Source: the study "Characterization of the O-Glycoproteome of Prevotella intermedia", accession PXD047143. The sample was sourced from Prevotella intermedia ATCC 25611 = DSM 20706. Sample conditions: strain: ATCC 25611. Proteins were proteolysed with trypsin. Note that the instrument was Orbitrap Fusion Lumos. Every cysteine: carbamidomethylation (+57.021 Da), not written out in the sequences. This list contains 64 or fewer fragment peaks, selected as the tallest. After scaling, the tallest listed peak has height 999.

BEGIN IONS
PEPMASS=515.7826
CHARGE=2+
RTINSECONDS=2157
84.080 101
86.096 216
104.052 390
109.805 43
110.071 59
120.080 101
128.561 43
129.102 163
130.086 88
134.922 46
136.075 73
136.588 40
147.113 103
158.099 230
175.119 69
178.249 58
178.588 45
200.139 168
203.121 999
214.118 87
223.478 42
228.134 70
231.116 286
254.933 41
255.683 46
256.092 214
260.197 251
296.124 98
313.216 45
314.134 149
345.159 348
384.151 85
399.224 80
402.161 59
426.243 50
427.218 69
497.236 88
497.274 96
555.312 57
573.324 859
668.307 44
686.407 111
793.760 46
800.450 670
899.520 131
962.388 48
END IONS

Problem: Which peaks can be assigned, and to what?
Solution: imm K-NH3 = 84.080 | imm L/I = 86.096 | imm M = 104.052 | y1-H2O = 129.102 | y1-NH3 = 130.086 | y1 = 147.113 | int NI-CO = 200.139 | a2 = 203.121 | int VN = 214.118 | int NI = 228.134 | b2 = 231.116 | y2 = 260.197 | int PSE-H2O = 296.124 | int PSE = 314.134 | b3 = 345.159 | int IPSE = 427.218 | y5-H2O = 555.312 | y5 = 573.324 | y6 = 686.407 | y7 = 800.450 | y8 = 899.520

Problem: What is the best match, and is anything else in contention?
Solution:
* MVNIPSELK	99%

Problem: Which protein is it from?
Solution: SIR2 family protein (CTM58_09515, A0A2M8TWG6), residues 1 to 9.

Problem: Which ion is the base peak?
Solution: The identity of the m/z 203.121 peak is a2: the first 2 residues (MV), charge 1+, minus CO.